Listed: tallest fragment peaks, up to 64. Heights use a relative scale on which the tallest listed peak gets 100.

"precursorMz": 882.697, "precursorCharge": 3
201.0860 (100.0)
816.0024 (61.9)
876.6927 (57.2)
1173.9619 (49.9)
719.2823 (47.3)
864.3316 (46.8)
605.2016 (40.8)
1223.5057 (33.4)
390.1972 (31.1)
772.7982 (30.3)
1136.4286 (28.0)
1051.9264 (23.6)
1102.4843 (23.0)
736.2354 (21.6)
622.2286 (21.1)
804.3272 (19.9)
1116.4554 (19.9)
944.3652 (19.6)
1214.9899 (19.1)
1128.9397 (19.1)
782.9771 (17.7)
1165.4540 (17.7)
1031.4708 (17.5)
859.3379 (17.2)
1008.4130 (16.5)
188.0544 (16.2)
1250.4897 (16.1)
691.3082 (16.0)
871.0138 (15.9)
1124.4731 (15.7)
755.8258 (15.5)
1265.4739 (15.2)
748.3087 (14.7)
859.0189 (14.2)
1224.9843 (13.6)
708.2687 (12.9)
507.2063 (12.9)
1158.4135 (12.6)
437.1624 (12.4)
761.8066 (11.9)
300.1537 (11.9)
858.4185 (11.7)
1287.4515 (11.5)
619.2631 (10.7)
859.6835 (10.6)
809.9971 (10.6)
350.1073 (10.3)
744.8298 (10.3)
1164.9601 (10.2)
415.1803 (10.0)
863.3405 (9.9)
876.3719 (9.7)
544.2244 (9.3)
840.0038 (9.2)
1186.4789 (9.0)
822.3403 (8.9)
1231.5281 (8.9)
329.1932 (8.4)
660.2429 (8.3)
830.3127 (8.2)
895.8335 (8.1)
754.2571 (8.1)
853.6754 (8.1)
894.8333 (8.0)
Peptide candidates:
* AEVDESKVEDEKEGSEDENDNEK, carrying a sodium ion in place of a proton (+21.982 Da) at an undetermined site (confidence 90%)
Peak assignments: b2 = 201.0860, b3 = 300.1537, y3 = 390.1972, b4 = 415.1803, b5 = 544.2244, y5 = 619.2631, y6 = 748.3087, b13++ = 755.8258, y13++ = 772.7982, y20+++ = 782.9771, y21+++ = 816.0024, y14++ = 830.3127, b8 = 858.4185, y22+++ = 859.0189, y7 = 863.3405, p-H2O+++ = 876.6927, y15++ = 894.8333, y16++ = 944.3652, y17++ = 1008.4130, y18++ = 1051.9264, b10 = 1102.4843, y19++ = 1116.4554, b20++ = 1128.9397, y10 = 1136.4286, y20-H2O++ = 1164.9601, y20-NH3++ = 1165.4540, y20++ = 1173.9619, y21-NH3++ = 1214.9899, y21++ = 1223.5057, b11 = 1231.5281, b22++ = 1250.4897, y11 = 1287.4515

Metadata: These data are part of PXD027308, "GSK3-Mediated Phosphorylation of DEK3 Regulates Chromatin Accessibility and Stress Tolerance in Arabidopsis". The sample material stems from Arabidopsis thaliana. Recorded for this sample: material: seedling nuclei; time: 10 days old; genotype: DEK3 T313D-GFP (phospho-mimic); treatment: GFP immunoprecipitation; extract: anti-GFP pull-down of cross-linked nuclear extract. Digestion: trypsin. Measured on Q Exactive (HCD).